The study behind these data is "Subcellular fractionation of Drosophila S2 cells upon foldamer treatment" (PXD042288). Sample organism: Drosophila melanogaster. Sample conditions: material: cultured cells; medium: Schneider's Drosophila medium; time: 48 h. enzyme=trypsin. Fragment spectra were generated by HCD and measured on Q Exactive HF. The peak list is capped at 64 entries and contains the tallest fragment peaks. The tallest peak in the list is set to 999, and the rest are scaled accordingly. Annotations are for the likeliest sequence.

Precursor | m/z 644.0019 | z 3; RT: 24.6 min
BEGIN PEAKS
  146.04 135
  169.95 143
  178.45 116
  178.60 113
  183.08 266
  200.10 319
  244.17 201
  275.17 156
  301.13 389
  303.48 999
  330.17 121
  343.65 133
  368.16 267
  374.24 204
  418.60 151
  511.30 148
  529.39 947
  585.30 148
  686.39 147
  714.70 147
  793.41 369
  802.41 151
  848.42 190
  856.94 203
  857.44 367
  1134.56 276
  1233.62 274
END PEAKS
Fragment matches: b2-NH3 = 183.08, b2 = 200.10, y2 = 275.17, y3 = 374.24, y4 = 511.30, y13-NH3++ = 793.41, y14-H2O++ = 856.94, y14-NH3++ = 857.44, y9 = 1134.56, y10 = 1233.62
Plausible peptides:
  AQQQQLVETQHQHVQK: very likely
Formula: C81H132N28O27 | Mass error: +1.1 ppm | Matched intensity: 36% | Bond coverage: 6 of 15 | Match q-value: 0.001 | Organism: Drosophila melanogaster | Measured neutral mass: 1928.984 Da